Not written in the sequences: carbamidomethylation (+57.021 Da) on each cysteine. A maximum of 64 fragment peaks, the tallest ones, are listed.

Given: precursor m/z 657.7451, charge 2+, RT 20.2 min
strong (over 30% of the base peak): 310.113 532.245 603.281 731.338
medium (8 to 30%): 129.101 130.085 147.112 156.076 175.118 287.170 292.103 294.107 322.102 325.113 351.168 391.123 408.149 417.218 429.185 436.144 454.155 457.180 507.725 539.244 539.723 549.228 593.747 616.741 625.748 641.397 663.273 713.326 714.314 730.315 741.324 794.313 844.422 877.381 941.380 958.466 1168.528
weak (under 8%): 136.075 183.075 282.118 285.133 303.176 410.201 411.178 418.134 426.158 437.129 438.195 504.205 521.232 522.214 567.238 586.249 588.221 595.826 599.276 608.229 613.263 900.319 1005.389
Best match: GDHFMM(ox)NDGM(ox)K
Assignment confidence: fairly confident, 90%
Competing matches: GDHFM(ox)MNDGM(ox)K (doubtful, 5%)
Same sequence; the site is what is uncertain.
Elemental formula: C52H79N15O19S3; Precursor error: -6.3 ppm; Share of listed intensity explained: 29%; Cleavages seen: 5 of 10; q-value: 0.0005; Taxon: Flavobacterium johnsoniae; Order not shown by the fragments: G1-H3, M6-D8, G9-M10
Fragment annotation (best match): 129.101 [y1-18], 130.085 [y1-17], 147.112 [y1], 282.118 [a3], 287.170 [y3-64], 292.103 [b3-18], 310.113 [b3], 351.168 [y3], 429.185 [a4], 457.180 [b4], 588.221 [b5], 625.748 [prec-64(2+)], 663.273 [y6-64], 794.313 [y7-64], 941.380 [y8-64]

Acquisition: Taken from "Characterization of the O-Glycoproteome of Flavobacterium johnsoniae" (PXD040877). The analysed material came from Flavobacterium johnsoniae UW101. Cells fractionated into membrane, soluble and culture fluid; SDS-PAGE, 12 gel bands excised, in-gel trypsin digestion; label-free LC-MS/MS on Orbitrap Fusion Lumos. Sample conditions: strain: UW101; material: soluble fraction; extract: SDS-PAGE gel bands, trypsin digest. The peptides result from digestion with trypsin. Data acquired on Orbitrap Fusion Lumos.